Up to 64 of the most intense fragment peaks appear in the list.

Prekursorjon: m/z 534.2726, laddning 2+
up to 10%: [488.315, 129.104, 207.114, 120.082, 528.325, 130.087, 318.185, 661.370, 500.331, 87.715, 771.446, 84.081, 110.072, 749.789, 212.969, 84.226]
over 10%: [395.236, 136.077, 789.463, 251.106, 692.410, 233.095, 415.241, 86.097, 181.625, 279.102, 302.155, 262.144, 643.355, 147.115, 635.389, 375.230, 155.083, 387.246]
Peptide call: YDPGFLIDK (0.99)
Calculated mass: 1066.5335 Da
Precursor error: -2.7 ppm
Intensity explained: 85%
Neutral mass: 1066.531 Da
Order not fixed by the main ion series: Y1-D2
Annotated peaks:
y1: 147.115
y2: 262.144
y3: 375.230
y4: 488.315
y5: 635.389
y6: 692.410
y7: 789.463
y7^2: 395.236
b2: 279.102
y1-18: 129.104
y1-17: 130.087
y7-18: 771.446
a2: 251.106
internal PG: 155.083
internal PGF: 302.155
internal GFL: 318.185
internal PGFL: 415.241
internal PGFLI: 528.325
internal PGFLID: 643.355
K-17 immonium: 84.081
L/I immonium: 86.097
F immonium: 120.082
Y immonium: 136.077

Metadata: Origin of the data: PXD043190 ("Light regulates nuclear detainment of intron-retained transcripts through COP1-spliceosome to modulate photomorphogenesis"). Taxonomy: Arabidopsis thaliana. The sample: genotype: DCS2 overexpression (YFP tag); treatment: immunoprecipitation bait DCS2 (YFP tag). Proteins were cut into peptides with trypsin. How were the spectra acquired? On Orbitrap Fusion, using HCD.